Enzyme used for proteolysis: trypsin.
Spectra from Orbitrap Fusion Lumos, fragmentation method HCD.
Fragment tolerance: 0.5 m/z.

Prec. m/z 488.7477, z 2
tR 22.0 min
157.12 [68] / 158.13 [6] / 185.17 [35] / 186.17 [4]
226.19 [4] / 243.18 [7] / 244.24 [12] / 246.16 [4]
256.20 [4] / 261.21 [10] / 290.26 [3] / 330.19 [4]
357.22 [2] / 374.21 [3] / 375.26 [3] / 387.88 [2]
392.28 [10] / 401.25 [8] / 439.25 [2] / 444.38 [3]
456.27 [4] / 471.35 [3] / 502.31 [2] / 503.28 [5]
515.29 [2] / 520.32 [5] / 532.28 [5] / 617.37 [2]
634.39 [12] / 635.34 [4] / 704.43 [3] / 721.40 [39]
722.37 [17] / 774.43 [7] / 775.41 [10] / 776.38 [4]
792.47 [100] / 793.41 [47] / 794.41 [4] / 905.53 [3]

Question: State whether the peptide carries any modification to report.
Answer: No modifications to list.

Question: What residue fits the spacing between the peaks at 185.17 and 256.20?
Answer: The gap equals 71.03 and corresponds to alanine (A), which has a residue mass of 71.04.

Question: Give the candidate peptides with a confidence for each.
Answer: ALASNQMNK (0.99)

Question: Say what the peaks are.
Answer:
| m/z | ion |
|---|---|
| 157.12 | a2 |
| 185.17 | b2 |
| 243.18 | y2-H2O |
| 244.24 | y2-NH3 |
| 256.20 | b3 |
| 261.21 | y2 |
| 374.21 | y3-H2O |
| 375.26 | y3-NH3 |
| 392.28 | y3 |
| 439.25 | b5-H2O |
| 502.31 | y4-H2O |
| 503.28 | y4-NH3 |
| 520.32 | y4 |
| 617.37 | y5-NH3 |
| 634.39 | y5 |
| 635.34 | y5 isotope |
| 704.43 | y6-NH3 |
| 721.40 | y6 |
| 722.37 | y6 isotope |
| 774.43 | y7-H2O |
| 775.41 | y7-NH3 |
| 776.38 | y7-NH3 isotope |
| 792.47 | y7 |
| 793.41 | y7 isotope |
| 905.53 | y8 |

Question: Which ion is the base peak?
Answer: The identity of the m/z 792.47 peak is y7: the last 7 residues (ASNQMNK), charge 1+.